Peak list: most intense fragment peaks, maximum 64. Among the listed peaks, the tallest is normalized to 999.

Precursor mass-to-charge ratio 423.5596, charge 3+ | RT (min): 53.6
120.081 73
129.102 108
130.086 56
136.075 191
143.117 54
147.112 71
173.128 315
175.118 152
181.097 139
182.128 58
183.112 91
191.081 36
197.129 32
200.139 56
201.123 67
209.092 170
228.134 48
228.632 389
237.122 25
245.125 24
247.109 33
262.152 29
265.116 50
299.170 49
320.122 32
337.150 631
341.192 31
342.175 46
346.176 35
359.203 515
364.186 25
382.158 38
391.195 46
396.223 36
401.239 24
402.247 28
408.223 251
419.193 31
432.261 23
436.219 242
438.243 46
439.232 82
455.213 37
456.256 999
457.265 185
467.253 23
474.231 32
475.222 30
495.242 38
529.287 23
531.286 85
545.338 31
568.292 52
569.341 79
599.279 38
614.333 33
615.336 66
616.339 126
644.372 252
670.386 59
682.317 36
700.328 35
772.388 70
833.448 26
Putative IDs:
1. [-18.0106]-EPQVYTLPPSR (confidence 75%)
Matched peaks:
120.081 73 unknown
129.102 108 unknown
130.086 56 unknown
136.075 191 Imm-Y
143.117 54 unknown
147.112 71 unknown
173.128 315 unknown
175.118 152 y1
181.097 139 a2
182.128 58 unknown
183.112 91 unknown
191.081 36 b2-H2O
197.129 32 unknown
200.139 56 int. QV-CO
201.123 67 unknown
209.092 170 b2
228.134 48 int. QV
228.632 389 y4²⁺
237.122 25 int. YT-CO
245.125 24 y2-NH3
247.109 33 int. YT-H2O
262.152 29 y2
265.116 50 int. YT
299.170 49 unknown
320.122 32 b3-NH3
337.150 631 b3
341.192 31 y3-H2O
342.175 46 y3-NH3
346.176 35 int. VYT-H2O
359.203 515 y3
364.186 25 int. VYT
382.158 38 unknown
391.195 46 int. QVY
396.223 36 unknown
401.239 24 unknown
402.247 28 unknown
408.223 251 y7-H2O²⁺
419.193 31 b4-NH3
432.261 23 unknown
436.219 242 b4
438.243 46 y4-H2O
439.232 82 y4-NH3
455.213 37 unknown
456.256 999 y4
457.265 185 unknown
467.253 23 unknown
474.231 32 unknown
475.222 30 unknown
495.242 38 unknown
529.287 23 unknown
531.286 85 unknown
545.338 31 unknown
568.292 52 unknown
569.341 79 y5
599.279 38 b5
614.333 33 unknown
615.336 66 unknown
616.339 126 unknown
644.372 252 unknown
670.386 59 y6
682.317 36 b6-H2O
700.328 35 b6
772.388 70 unknown
833.448 26 y7

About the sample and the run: Origin (species): Homo sapiens. Sample details: material: L-PRF conditioned medium; extract: conditioned medium, 3 kDa ultrafiltration. Peptides were generated by digestion with trypsin. Precursors were fragmented using HCD; instrument: LTQ Orbitrap Elite.